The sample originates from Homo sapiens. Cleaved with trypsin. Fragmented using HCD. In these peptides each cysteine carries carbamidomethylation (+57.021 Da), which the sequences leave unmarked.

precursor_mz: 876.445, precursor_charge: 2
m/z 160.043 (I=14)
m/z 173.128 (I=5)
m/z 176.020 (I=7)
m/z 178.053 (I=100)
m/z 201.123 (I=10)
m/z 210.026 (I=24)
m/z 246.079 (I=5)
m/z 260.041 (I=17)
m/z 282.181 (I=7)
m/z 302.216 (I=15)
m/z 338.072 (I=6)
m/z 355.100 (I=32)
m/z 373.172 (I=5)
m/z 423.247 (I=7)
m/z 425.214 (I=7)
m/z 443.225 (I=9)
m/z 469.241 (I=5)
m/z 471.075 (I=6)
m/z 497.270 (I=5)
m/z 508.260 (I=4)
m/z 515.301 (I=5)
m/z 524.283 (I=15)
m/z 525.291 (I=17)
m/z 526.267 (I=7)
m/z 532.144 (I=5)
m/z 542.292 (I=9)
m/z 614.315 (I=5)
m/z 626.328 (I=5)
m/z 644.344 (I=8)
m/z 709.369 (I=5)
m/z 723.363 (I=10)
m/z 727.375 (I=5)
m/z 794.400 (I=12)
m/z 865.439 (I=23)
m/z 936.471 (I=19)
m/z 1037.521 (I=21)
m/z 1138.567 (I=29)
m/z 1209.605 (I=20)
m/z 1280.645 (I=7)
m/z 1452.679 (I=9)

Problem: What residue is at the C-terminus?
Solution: Arginine, symbol R.

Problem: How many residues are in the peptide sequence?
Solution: Length: 19 residues.

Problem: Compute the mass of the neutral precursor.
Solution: 1750.875 Da, the result of (m/z minus 1.00728) times 2.

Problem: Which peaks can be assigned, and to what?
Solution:
723.363	y7
794.400	y8 +A
865.439	y9 +A
936.471	y10 +A
1037.521	y11 +T
1138.567	y12 +T
1209.605	y13 +A
1280.645	y14 +A
1452.679	y16 +GD
201.123	b2 +VT
614.315	b7
282.181	b3-H2O
173.128	a2
373.172	internal-TVGD

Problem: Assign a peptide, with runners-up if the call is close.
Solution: VTVGDAATTAAASSSSVTR
Certainty: 99%